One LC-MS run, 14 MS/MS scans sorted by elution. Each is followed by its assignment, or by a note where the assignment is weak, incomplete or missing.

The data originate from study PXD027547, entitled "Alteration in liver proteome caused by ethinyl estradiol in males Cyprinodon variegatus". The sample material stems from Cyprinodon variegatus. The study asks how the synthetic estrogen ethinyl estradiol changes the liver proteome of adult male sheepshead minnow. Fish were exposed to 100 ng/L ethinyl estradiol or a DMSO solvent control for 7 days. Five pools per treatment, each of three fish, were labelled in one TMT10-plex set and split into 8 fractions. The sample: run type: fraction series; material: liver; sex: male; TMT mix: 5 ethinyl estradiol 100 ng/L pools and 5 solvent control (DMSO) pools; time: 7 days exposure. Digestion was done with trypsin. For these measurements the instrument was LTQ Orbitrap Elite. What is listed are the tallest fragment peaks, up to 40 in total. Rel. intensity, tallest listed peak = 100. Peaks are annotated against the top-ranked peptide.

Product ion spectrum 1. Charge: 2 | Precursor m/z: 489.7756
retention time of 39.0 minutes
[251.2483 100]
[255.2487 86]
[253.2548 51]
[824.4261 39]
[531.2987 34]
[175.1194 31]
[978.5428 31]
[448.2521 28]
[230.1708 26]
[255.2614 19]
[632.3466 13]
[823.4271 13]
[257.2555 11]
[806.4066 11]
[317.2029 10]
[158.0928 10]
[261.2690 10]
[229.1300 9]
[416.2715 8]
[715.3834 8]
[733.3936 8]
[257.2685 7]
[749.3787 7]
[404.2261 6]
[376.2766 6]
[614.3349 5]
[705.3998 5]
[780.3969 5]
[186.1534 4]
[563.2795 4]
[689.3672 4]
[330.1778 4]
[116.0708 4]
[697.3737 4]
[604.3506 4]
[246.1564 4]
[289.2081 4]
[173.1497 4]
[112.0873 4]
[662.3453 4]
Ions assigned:
y(1) +R 175.12
y(2) +A 246.16
y(4) +TT 448.25
y(5) +D 563.28
y(6) +V 662.35
b(1) +(+229.16)-S 317.20
b(2) +V 416.27
b(3) +D 531.30
b(4) +T 632.35
b(5) +T 733.39
y(1)-NH3 158.09
y(2)-NH3 229.13
y(3)-NH3 330.18
b(4)-H2O 614.33
b(5)-H2O 715.38
a(1) 289.21
a(4) 604.35
a(5) 705.40
precursor 978.54
R-NH3 immonium 112.09
cleaved tag 230.17
Best candidate: (+229.16)-SVDTTAR, probability 95%
Error: +2.2 ppm
Explained intensity: 39%
Measured neutral mass: 977.537 Da

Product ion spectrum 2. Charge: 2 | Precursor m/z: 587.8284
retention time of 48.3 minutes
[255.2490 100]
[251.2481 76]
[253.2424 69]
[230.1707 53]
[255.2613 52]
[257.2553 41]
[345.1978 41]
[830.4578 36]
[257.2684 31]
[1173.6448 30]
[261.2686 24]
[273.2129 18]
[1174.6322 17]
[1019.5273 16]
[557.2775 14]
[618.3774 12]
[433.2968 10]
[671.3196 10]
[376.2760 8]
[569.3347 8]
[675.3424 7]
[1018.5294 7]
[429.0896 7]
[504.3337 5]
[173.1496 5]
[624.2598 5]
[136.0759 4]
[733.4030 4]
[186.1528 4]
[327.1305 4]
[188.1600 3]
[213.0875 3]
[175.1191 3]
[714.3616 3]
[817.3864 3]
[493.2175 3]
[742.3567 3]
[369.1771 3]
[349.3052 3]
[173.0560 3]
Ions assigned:
y(1) +K(+229.16) 376.28
y(2) +G 433.30
y(3) +A 504.33
y(4) +N 618.38
y(5) +D 733.40
y(6) +P 830.46
b(1) +(+229.16)-D 345.20
b(3) +PD 557.28
b(4) +N 671.32
b(5) +A 742.36
a(5) 714.36
cleaved tag 230.17
Best candidate: (+229.16)-DPDNAGK(+229.16), probability 95%
Error: +2.3 ppm
Explained intensity: 27%
Protein: Si:ch211-210c8.6 (A0A3Q2DYS3)
Position in protein: 177-183
Species: Cyprinodon variegatus
Measured neutral mass: 1173.642 Da

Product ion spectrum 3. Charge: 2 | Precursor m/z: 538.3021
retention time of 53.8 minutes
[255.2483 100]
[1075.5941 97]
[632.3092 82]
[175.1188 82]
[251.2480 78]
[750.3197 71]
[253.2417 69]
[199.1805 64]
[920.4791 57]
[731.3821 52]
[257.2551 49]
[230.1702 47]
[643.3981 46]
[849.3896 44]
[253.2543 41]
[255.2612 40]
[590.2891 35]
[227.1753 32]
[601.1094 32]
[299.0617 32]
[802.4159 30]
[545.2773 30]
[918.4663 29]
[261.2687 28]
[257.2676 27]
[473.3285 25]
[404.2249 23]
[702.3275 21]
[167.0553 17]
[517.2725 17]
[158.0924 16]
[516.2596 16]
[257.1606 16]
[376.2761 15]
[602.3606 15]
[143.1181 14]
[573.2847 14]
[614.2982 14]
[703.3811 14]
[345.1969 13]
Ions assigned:
y(1) +R 175.12
y(6) 602.36
b(1) +(+229.16)-D 345.20
b(3) +EA 545.28
b(4) +S 632.31
b(5) +V 731.38
b(6) +A 802.42
y(1)-NH3 158.09
y(2)-NH3 257.16
b(4)-H2O 614.30
a(5) 703.38
precursor 1075.59
cleaved tag 230.17
Best candidate: (+229.16)-DEASVAVR, probability 95%
Error: +2.2 ppm
Explained intensity: 33%
Protein: PROP1-like PPR domain-containing protein (A0A3Q2E421)
Position in protein: 81-88
Species: Cyprinodon variegatus
Measured neutral mass: 1074.590 Da

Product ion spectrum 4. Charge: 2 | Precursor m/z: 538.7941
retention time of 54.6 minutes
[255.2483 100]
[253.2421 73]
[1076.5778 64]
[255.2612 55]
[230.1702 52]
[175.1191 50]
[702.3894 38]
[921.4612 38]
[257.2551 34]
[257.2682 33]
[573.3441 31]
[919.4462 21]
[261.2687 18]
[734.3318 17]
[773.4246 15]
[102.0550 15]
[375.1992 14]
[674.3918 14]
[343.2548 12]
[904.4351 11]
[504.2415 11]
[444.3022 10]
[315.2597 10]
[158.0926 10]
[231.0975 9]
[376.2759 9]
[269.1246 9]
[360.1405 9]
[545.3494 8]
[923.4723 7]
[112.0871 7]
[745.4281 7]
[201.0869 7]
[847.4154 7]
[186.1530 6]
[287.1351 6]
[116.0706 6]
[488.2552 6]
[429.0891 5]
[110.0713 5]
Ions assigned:
y(1) +R 175.12
y(3) +AE 375.20
y(4) +E 504.24
y(6) +TE 734.33
b(1) +(+229.16)-L 343.25
b(2) +T 444.30
b(3) +E 573.34
b(4) +E 702.39
b(5) +A 773.42
y(1)-NH3 158.09
y(2)-NH3 287.14
a(1) 315.26
a(3) 545.35
a(4) 674.39
a(5) 745.43
precursor 1076.58
int TEE 360.14
E immonium 102.06
R-NH3 immonium 112.09
cleaved tag 230.17
Best candidate: (+229.16)-LTEEAER, probability 90%
Error: +2.2 ppm
Explained intensity: 47%
Protein: Histidine ammonia-lyase (A0A3Q2DZE0)
Position in protein: 138-144
Species: Cyprinodon variegatus
Measured neutral mass: 1075.574 Da

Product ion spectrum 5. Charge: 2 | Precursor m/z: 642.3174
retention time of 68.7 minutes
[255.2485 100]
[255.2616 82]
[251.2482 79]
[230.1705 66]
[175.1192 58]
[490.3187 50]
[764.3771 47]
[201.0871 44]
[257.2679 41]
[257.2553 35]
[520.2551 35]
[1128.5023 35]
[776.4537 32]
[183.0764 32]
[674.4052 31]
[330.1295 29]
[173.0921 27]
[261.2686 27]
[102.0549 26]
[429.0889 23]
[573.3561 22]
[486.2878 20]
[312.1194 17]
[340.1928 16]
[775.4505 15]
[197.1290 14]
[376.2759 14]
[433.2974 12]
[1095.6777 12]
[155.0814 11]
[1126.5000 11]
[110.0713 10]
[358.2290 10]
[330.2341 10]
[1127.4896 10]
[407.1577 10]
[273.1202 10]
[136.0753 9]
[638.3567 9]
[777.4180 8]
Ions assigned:
y(1) +R 175.12
y(4) +MVD 520.26
b(1) +(+229.16)-Q 358.23
b(2) +Q 486.29
b(4) +YD 764.38
y(2)-NH3 273.12
a(1) 330.23
Y immonium 136.08
cleaved tag 230.17
Best candidate: (+229.16)-QQYDMVDR, probability 55%; something else, probability 45%
Measured neutral mass: 1282.620 Da

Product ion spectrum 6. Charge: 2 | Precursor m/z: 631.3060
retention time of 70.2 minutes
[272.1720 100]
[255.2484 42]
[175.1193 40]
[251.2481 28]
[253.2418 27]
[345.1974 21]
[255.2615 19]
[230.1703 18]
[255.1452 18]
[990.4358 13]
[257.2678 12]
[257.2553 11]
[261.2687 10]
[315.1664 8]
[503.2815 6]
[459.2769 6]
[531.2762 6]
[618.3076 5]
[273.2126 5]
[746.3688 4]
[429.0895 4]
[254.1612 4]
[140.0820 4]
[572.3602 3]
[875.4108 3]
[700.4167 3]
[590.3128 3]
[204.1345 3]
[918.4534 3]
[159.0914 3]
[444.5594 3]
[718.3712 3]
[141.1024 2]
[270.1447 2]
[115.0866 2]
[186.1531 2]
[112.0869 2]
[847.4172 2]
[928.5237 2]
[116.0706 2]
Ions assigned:
y(1) +R 175.12
y(2) +P 272.17
b(1) +(+229.16)-D 345.20
b(2) +W 531.28
b(3) +S 618.31
b(4) +Q 746.37
b(5) +E 875.41
b(6) +D 990.44
y(2)-H2O 254.16
y(2)-NH3 255.15
a(2) 503.28
a(3) 590.31
a(4) 718.37
a(5) 847.42
R-NH3 immonium 112.09
W immonium 159.09
cleaved tag 230.17
Best candidate: (+229.16)-DWSQEDPR, probability 95%
Error: +2.9 ppm
Explained intensity: 55%
Protein: Succinate--CoA ligase [ADP-forming] subunit beta, mitochondrial (SUCLA2, A0A3Q2DKI6)
Position in protein: 296-303
Species: Cyprinodon variegatus
Measured neutral mass: 1260.597 Da

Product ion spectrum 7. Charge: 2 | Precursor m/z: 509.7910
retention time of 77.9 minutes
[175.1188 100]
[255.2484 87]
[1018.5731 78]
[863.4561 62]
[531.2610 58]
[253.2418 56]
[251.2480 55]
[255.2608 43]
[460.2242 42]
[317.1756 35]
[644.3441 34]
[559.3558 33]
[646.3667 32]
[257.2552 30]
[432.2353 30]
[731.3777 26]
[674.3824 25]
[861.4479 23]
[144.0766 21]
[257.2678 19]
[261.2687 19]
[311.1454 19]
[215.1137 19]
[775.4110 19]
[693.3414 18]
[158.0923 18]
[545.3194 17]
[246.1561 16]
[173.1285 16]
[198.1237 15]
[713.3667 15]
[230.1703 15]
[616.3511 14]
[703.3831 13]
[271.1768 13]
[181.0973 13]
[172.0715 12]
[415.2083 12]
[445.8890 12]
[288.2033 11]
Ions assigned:
y(1) +R 175.12
y(2) +I 288.20
y(5) +ALS 559.36
y(6) +D 674.38
b(2) +(+229.16)-DD 460.22
b(3) +A 531.26
b(4) +L 644.34
b(5) +S 731.38
y(1)-NH3 158.09
y(2)-NH3 271.18
b(5)-H2O 713.37
a(4) 616.35
a(5) 703.38
precursor 1018.57
cleaved tag 230.17
Best candidate: (+229.16)-DDALSIR, probability 90%
Error: +1.7 ppm
Explained intensity: 41%
Measured neutral mass: 1017.567 Da

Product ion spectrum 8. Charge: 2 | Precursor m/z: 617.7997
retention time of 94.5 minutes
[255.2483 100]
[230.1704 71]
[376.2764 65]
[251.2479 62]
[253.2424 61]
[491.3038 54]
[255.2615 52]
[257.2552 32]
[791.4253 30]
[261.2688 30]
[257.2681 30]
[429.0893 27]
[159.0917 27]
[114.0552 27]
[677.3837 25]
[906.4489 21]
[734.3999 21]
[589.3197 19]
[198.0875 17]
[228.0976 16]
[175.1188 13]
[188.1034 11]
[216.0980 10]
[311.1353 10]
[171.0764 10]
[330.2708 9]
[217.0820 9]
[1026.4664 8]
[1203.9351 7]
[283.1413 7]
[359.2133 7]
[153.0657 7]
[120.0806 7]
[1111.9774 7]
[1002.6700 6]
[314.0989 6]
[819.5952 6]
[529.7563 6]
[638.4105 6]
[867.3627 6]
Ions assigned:
y(1) +K(+229.16) 376.28
y(2) +D 491.30
y(3) +W 677.38
y(4) +G 734.40
y(5) +G 791.43
y(6) +D 906.45
b(1) +(+42.01)-A 114.06
b(2) +N 228.10
b(3)-H2O 311.14
W immonium 159.09
cleaved tag 230.17
Best candidate: (+42.01)-ANTDGGWDK(+229.16), probability 99%
Error: +1.6 ppm
Explained intensity: 39%
Protein: Dihydroxyacetone phosphate acyltransferase-like (A0A3Q2EI18)
Position in protein: 2-10
Species: Cyprinodon variegatus
Measured neutral mass: 1233.585 Da

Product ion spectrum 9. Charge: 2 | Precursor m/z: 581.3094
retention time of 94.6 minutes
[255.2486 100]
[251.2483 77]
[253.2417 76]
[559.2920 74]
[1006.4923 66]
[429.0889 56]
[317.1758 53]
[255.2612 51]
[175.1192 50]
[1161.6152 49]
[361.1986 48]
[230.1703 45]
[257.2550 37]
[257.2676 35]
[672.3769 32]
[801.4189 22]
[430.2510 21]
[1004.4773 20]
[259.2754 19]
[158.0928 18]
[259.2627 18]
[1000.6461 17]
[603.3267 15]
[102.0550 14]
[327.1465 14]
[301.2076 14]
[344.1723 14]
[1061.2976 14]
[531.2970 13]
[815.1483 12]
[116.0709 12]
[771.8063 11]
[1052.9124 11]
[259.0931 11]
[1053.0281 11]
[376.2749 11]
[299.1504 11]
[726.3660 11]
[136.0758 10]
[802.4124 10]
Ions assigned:
y(1) +R 175.12
y(2) +W 361.20
y(4) +LE 603.33
b(1) +(+229.16)-A 301.21
b(2) +E 430.25
b(3) +E 559.29
b(4) +L 672.38
b(5) +E 801.42
y(1)-NH3 158.09
y(2)-NH3 344.17
a(3) 531.30
precursor 1161.62
E immonium 102.06
cleaved tag 230.17
Best candidate: (+229.16)-AEELEWR, probability 90%
Error: +1.2 ppm
Explained intensity: 36%
Protein: Phosducin-like protein 3 (A0A3Q2DFD7)
Position in protein: 189-195
Species: Cyprinodon variegatus
Measured neutral mass: 1160.604 Da

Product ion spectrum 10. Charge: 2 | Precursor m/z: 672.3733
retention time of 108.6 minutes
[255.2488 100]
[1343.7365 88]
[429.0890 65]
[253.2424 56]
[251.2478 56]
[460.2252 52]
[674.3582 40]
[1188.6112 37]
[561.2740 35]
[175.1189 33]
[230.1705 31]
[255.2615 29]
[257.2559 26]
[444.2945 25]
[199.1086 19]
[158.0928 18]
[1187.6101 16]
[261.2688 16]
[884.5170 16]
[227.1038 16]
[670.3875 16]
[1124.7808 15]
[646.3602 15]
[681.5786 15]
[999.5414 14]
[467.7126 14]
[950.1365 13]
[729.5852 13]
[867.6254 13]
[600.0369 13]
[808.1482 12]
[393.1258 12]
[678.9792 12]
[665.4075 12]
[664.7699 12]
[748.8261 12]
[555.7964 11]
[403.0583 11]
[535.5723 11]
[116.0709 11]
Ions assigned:
y(1) +R 175.12
y(4) +LGV 444.29
y(6) +PE 670.39
y(8) +TL 884.52
y(9) +D 999.54
b(2) +(+229.16)-DD 460.23
b(3) +T 561.27
b(4) +L 674.36
y(1)-NH3 158.09
a(4) 646.36
precursor 1343.74
cleaved tag 230.17
Best candidate: (+229.16)-DDTLPELGVR, probability 90%
Error: +1.9 ppm
Explained intensity: 37%
Measured neutral mass: 1342.732 Da

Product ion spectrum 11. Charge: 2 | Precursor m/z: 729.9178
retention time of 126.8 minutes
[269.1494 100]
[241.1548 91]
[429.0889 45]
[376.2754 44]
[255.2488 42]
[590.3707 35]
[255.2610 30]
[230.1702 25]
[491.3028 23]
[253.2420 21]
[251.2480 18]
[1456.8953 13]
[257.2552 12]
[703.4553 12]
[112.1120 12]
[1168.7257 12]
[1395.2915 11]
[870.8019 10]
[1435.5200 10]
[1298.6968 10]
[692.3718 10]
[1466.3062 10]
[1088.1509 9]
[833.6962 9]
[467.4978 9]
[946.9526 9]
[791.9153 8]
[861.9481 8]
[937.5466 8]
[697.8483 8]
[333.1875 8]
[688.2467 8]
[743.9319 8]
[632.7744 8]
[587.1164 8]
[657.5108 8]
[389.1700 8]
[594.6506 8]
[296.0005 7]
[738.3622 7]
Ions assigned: none made
Best candidate: no reliable match
Measured neutral mass: 1457.821 Da

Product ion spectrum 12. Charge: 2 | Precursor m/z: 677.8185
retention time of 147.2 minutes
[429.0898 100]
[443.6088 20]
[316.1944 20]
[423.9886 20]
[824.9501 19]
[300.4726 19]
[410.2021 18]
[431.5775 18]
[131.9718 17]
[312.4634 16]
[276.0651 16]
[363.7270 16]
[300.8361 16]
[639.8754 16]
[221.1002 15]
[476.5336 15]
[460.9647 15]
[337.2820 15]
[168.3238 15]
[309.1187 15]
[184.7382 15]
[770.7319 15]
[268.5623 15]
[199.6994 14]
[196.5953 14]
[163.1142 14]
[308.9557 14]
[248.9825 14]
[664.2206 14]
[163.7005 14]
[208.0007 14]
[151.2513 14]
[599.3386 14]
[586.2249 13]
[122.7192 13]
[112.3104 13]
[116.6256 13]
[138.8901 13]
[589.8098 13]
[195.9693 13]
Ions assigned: none made
Best candidate: none found
Measured neutral mass: 1353.622 Da

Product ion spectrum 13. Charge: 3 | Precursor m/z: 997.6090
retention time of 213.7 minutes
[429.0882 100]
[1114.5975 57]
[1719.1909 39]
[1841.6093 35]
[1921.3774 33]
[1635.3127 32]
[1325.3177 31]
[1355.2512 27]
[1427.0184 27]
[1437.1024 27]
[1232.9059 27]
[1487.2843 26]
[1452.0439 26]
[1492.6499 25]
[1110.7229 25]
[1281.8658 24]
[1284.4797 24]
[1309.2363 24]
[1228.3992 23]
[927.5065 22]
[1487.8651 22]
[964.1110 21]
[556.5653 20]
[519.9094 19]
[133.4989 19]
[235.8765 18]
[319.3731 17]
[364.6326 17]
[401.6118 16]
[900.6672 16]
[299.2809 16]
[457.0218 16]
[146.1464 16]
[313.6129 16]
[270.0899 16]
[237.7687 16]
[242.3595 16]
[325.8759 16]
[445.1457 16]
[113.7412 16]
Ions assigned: none made
Best candidate: unknown
Measured neutral mass: 2989.805 Da

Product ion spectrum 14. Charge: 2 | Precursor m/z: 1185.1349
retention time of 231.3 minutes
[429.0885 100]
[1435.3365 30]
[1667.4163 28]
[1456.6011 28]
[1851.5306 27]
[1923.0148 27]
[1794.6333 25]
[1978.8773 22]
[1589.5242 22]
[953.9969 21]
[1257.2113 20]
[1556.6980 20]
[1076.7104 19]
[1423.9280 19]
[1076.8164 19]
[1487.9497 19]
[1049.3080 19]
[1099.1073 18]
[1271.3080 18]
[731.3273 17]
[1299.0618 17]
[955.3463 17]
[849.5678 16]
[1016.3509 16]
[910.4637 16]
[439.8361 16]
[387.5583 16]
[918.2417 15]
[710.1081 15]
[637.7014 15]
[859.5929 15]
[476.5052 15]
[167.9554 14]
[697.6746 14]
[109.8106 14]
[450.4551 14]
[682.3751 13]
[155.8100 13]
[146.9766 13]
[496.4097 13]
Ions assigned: none made
Best candidate: no reliable match
Measured neutral mass: 2368.255 Da